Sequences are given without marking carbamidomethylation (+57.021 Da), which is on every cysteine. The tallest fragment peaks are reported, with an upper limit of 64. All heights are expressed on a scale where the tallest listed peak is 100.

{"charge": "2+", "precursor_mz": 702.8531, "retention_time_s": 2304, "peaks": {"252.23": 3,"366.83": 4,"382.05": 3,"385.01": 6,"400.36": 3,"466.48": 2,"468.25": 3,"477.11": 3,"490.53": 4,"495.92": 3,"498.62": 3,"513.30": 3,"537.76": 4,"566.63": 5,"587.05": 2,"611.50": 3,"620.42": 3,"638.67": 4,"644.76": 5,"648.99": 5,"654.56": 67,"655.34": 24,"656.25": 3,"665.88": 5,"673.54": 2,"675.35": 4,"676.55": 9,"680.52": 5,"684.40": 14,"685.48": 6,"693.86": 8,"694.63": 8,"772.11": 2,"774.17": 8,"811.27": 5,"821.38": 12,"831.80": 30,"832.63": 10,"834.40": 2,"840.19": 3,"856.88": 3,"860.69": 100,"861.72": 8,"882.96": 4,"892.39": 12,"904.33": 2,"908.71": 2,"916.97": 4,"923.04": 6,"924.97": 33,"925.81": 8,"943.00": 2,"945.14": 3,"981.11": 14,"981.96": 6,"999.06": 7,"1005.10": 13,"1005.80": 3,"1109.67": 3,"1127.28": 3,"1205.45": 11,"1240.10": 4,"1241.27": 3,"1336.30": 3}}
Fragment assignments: y6 = 821.38, y7 +A = 892.39, y8 +L = 1005.10, y10 +SI = 1205.45, b5 = 513.30, b10 = 1127.28, b4-H2O = 382.05, precursor-H2O 2+ = 693.86, precursor-NH3 2+ = 694.63
Top candidate: AQSILANWDQMK, 0.99
Mods: none | Calculated mass: 1403.6867 Da | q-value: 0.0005 | Source protein: Glutamate synthase (NADH) large subunit (C8U37_10539, A0A2T5IMV9) | Residues: 1468-1479 | Observed mass: 1403.692 Da | Order taken from the database: A1-Q2, S3-I4, N7-Q10, M11-K12

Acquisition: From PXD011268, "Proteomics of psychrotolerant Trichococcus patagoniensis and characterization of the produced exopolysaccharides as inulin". The sample was taken from Trichococcus patagoniensis. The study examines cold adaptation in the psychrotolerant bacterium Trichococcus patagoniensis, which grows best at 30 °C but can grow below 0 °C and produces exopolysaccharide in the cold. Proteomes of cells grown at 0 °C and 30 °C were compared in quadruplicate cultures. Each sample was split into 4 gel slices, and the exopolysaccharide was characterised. Recorded for this sample: strain: DSM 18806T; material: cells; treatment: growth at 30 °C; extract: French press lysate, in-gel tryptic digest; fraction: gel slice d. Protease for the digest: trypsin. Measured on LTQ Orbitrap (CID). Expect fragment mass errors of up to 0.5 m/z.